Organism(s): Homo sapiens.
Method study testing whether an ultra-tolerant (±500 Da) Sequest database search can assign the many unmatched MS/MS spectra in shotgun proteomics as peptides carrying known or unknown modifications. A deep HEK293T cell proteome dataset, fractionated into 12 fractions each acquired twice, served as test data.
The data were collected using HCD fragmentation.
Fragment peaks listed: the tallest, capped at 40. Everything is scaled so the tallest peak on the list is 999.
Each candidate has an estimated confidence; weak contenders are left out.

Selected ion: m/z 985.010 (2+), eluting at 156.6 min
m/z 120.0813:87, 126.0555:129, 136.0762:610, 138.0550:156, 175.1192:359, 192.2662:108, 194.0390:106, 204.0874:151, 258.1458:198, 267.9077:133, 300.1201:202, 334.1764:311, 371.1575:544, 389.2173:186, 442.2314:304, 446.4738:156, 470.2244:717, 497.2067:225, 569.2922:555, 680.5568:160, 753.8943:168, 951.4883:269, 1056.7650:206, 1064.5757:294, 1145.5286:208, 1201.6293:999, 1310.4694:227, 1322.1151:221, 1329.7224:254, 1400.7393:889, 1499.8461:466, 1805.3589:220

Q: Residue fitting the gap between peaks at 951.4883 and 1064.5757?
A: The spacing of 113.0874 matches leucine or isoleucine (L/I), whose residue mass is 113.0841.

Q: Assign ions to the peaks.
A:
175.1192,y1+ +R
389.2173,y3+ +VD
951.4883,y8+
1064.5757,y9+ +L
1201.6293,y10+ +H
1400.7393,y12+ +AQ
300.1201,b3+ +PDS
371.1575,b4+ +A
470.2244,b5+ +V
569.2922,b6+ +V
442.2314,a5+
258.1458,internal SAV
120.0813,immonium F

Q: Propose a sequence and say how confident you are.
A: PDSAVVAQHLTNTVFVDR (prob. 0.99)

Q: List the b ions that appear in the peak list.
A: b3, b4, b5 and b6.

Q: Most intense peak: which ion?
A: The signal at m/z 1201.6293 corresponds to y10+, namely the last 10 residues (HLTNTVFVDR), charge 1+.